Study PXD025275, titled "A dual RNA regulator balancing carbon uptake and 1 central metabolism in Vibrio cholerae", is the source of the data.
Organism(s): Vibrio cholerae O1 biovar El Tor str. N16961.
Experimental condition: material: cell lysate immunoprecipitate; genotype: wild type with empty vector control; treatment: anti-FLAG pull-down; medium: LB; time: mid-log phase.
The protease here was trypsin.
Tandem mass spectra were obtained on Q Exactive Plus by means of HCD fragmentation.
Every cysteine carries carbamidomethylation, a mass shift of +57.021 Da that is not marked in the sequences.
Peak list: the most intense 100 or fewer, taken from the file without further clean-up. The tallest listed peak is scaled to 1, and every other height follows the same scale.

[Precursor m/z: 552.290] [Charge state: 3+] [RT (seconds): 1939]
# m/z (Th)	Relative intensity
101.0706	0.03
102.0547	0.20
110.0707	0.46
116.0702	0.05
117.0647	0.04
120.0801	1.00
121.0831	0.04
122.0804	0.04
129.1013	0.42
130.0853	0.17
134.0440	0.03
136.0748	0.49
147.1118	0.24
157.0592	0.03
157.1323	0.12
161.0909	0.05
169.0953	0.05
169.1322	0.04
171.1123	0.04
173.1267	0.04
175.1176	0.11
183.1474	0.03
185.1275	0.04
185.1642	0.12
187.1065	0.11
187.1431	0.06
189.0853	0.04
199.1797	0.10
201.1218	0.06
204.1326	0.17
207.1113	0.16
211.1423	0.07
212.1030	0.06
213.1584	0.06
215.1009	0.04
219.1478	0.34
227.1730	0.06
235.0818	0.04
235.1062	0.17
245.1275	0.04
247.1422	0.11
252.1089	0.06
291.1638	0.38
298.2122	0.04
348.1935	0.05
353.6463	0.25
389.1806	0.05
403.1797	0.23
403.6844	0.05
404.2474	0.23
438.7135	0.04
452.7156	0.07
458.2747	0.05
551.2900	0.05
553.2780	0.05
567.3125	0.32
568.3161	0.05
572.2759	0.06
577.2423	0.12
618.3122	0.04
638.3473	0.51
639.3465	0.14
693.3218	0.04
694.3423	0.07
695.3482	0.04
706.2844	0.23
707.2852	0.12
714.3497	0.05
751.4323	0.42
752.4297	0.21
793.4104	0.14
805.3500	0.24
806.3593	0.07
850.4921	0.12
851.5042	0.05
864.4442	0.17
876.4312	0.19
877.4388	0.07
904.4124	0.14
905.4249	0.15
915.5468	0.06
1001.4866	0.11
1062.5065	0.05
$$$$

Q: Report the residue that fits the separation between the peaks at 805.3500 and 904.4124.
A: Spacing 99.0624 -> valine (V), residue mass 99.0684.

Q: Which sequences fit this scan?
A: TSNHHEVVLAYLSGK [high]

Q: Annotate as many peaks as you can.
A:
ion	m/z
y_6	638.3473
imm Y	136.0748
imm H	110.0707
y_7	751.4323
y_1-H2O	129.1013
y_3	291.1638
y_5	567.3125
b_6++	353.6463
y_1	147.1118
b_7	805.3500
b_6	706.2844
b_7++	403.1797
y_4	404.2474
y_7 M+1	752.4297
imm E	102.0547
a_8	876.4312
internal AY	235.1062
y_2	204.1326
y_1-NH3	130.0853
internal AY-CO	207.1113
b_8	904.4124
y_6 M+1	639.3465
b_6 M+1	707.2852
b_5	577.2423
y_8	850.4921
internal VL-CO	185.1642
internal LA-CO	157.1323
y_2-NH3	187.1065
b_7 M+1	806.3593
a_8 M+1	877.4388
b_8++	452.7156
internal LS	201.1218
internal NH	252.1089
internal VL	213.1584
b_7++ M+1	403.6844
y_5 M+1	568.3161
a_2	161.0909
b_2	189.0853
internal LS-CO	173.1267
internal LA	185.1275